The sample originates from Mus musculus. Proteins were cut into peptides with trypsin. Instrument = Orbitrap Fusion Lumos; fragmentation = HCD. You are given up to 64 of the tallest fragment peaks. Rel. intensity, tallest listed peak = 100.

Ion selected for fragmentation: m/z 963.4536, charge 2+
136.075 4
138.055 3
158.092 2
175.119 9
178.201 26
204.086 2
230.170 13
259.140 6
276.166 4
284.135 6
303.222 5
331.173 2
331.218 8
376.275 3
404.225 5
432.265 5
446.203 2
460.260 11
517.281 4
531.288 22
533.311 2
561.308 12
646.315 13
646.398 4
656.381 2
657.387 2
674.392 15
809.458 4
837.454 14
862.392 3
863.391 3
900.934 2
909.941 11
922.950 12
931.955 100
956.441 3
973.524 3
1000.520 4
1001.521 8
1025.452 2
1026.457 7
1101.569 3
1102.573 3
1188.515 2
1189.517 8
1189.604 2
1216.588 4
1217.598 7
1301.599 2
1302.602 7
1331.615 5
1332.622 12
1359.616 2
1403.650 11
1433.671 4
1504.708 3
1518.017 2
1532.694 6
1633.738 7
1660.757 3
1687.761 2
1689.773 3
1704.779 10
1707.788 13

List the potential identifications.
[TMT6plex]-TETLYYTDDTAM[Oxidation]TR
Confidence: 99%

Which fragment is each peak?
531.288 (y5-CH4SO) | 674.392 (b4) | 837.454 (b5) | 230.170 (intact tag) | 646.315 (y6-CH4SO) | 561.308 (b3) | 460.260 (b2) | 175.119 (y1) | 331.218 (b1) | 259.140 (y2-NH3) | 432.265 (a2) | 1331.615 (b9) | 303.222 (a1) | 1216.588 (b8) | 276.166 (y2) | 136.075 (immonium Y) | 1000.520 (b6) | 809.458 (a5) | 646.398 (a4) | 1102.573 (b7 M+1) | 862.392 (y8-CH4SO) | 1101.569 (b7) | 1025.452 (y9-CH4SO) | 1301.599 (y11-CH4SO) | 656.381 (b4-H2O) | 1188.515 (y10-CH4SO) | 158.092 (y1-NH3) | 533.311 (a3)

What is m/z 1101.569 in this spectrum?
m/z 1101.569 is labelled b7, which refers to the first 7 residues (TETLYYT), charge 1+.

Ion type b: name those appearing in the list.
b1, b2, b3, b4, b5, b6, b7, b8 and b9.

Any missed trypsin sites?
Missed sites: 0.

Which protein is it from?
ADP-ribosylhydrolase ARH3 (Adprs, Q8CG72), residues 76 to 89.